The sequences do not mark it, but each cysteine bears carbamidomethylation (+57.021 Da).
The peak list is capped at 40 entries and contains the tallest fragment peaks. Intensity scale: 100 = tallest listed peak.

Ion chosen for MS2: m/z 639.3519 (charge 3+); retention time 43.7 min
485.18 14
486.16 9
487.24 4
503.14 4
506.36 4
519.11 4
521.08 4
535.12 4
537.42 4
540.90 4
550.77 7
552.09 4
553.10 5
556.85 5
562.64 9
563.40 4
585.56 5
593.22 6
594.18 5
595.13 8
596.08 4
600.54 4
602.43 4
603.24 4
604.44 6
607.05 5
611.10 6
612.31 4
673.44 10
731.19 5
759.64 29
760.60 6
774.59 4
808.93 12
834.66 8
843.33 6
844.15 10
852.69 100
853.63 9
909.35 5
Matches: {"VLSVGDRVDNSTATLLQK": "99%"}
Modified residues: none; Monoisotopic mass: 1915.0375 Da; Explained intensity: 45%; Stretches of unproven order: V1-L2, G5-S11, T14-K18
Labelled peaks:
602.43	y5
673.44	y6
774.59	y7
759.64	y14++
808.93	y15++
852.69	y16++

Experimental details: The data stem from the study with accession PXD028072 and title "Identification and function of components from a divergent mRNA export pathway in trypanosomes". Sample source (organism): Trypanosoma cruzi Dm28c. Affinity-purified proteins were run into 4–12% NuPAGE gel, silver-stained, excised and digested in-gel with trypsin; peptides were analysed by nano LC-MS/MS on C18 with an Orbitrap (data-dependent CID). Sample conditions: strain: Dm28c; genotype: wild type. Proteins were cut into peptides with trypsin. Instrument | LTQ Orbitrap XL ETD. Expect fragment mass errors of up to 0.5 m/z.